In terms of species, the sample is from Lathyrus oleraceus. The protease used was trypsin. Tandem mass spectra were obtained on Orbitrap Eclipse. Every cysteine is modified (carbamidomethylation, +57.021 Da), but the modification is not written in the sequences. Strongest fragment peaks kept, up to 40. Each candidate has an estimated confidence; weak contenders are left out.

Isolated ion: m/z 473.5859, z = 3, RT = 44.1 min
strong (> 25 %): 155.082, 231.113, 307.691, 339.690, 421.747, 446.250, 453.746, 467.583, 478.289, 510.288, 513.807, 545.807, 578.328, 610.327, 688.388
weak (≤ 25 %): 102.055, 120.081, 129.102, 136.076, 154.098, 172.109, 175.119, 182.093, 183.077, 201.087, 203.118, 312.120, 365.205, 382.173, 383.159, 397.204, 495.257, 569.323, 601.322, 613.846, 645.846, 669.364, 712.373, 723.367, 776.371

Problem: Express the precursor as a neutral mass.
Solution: 1417.736 Da. Working: subtract the proton mass 1.00728 from the m/z, then multiply by 3.

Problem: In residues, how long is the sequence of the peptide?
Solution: A total of 12 residues.

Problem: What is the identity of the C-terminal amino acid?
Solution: Arginine, i.e. R.

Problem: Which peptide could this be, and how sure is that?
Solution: QAEALLDM[Oxidation]SLRR [near certain]

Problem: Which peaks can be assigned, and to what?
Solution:
ion	m/z
imm. E	102.055
a2	172.109
y1	175.119
b2-H2O	182.093
b2-NH3	183.077
int AE	201.087
y5-CH4SO++	307.691
b3-NH3	312.120
y5++	339.690
y6-CH4SO++	365.205
b4-H2O	382.173
b4-NH3	383.159
y6++	397.204
y7-CH4SO++	421.747
y7++	453.746
parent-H2O+++	467.583
y8-CH4SO++	478.289
b5-H2O	495.257
y8++	510.288
y9-CH4SO++	513.807
y9++	545.807
y10-CH4SO++	578.328
y10-H2O++	601.322
y10++	610.327
y11-CH4SO++	613.846
y11++	645.846
b7-H2O	723.367
y6-NH3	776.371

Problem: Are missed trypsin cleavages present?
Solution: Missed cleavage count: 1; located after R11.

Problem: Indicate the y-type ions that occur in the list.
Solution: y1, y5, y6, y7, y8, y9, y10 and y11.

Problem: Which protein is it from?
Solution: DNA gyrase subunit A, chloroplastic/mitochondrial (KIW84_061240, A0A9D4W3W8, Pisum sativum), residues 512 to 523; it is shared, with other genes numbering 1.

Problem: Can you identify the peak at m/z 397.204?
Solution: Peak m/z 397.204 -> y6++: the last 6 residues (DMSLRR), charge 2+.